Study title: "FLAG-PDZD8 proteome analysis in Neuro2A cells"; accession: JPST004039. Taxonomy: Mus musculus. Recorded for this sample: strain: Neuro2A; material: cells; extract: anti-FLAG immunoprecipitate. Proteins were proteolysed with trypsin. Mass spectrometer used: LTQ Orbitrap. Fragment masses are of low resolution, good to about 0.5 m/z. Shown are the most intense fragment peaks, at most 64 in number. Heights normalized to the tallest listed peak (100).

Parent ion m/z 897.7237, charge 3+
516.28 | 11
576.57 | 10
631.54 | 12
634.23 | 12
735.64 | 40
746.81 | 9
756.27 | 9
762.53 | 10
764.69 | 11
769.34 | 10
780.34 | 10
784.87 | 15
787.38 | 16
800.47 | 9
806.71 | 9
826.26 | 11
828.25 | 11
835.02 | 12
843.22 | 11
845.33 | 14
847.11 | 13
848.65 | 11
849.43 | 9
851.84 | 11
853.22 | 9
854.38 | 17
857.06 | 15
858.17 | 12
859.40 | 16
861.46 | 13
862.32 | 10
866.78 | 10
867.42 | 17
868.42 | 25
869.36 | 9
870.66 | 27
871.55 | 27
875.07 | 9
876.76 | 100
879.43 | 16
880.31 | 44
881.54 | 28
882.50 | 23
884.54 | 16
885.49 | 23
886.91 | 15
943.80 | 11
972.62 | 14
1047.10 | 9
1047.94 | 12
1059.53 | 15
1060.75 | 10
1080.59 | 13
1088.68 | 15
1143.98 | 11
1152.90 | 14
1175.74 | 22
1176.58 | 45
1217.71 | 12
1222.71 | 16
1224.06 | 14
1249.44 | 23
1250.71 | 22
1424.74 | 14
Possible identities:
1. [Carbamidomethyl]-HFGAEYKDM[Oxidation]DSDYSGQGVDQLQK [leaning]
Identified fragments: {"516.28": "y4", "787.38": "y7", "1059.53": "y10", "1222.71": "y11", "1424.74": "y13", "1047.10": "y18^2+", "1175.74": "y21^2+", "634.23": "b10^2+", "735.64": "b12^2+", "1088.68": "b19^2+", "880.31": "b15-18^2+ or b15-17^2+", "972.62": "y9 or b17-18^2+", "1249.44": "b10-18 or y22^2+"}